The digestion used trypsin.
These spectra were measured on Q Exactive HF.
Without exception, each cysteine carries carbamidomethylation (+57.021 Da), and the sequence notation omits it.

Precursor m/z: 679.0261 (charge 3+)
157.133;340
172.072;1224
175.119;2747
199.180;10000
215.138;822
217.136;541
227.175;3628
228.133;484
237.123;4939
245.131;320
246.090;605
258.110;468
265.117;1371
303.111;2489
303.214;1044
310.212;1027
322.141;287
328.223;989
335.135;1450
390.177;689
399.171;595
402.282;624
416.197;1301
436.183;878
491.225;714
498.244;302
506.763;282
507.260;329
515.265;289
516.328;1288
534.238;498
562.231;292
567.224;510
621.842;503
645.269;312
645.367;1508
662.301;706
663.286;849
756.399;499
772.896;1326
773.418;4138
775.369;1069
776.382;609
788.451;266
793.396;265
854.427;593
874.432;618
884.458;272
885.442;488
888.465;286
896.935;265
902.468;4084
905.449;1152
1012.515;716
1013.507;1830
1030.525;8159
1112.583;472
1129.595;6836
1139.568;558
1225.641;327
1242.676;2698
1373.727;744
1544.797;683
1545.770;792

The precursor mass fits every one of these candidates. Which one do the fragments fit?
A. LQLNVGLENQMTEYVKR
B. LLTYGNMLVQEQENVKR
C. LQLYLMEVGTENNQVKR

The answer is B, LLTYGNMLVQEQENVKR. Matched b and y ions stand at 3 for A, 18 for B and 3 for C.

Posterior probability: 99%
Annotation:
172.072,int. GN
175.119,y1
199.180,a2
215.138,int. LT
217.136,int. ML-CO
227.175,b2
228.133,int. VQ
237.123,int. TY-CO
245.131,int. ML
246.090,int. NM
258.110,int. QE
265.117,int. TY
303.111,int. GNM
303.214,y2
310.212,b3-H2O
322.141,int. TYG
328.223,b3
335.135,int. YGN
402.282,y3
416.197,int. GNML
436.183,int. TYGN
506.763,y8-H2O++
507.260,y8-H2O++ isotope
516.328,y4
621.842,y10++
645.367,y5
756.399,y6-NH3
772.896,y13++
773.418,y6
793.396,b7
854.427,y14++
884.458,y7-H2O
885.442,y7-NH3
888.465,b8-H2O
902.468,y7
1012.515,y8-H2O
1013.507,y8-NH3
1030.525,y8
1129.595,y9
1242.676,y10
1373.727,y11
1544.797,y13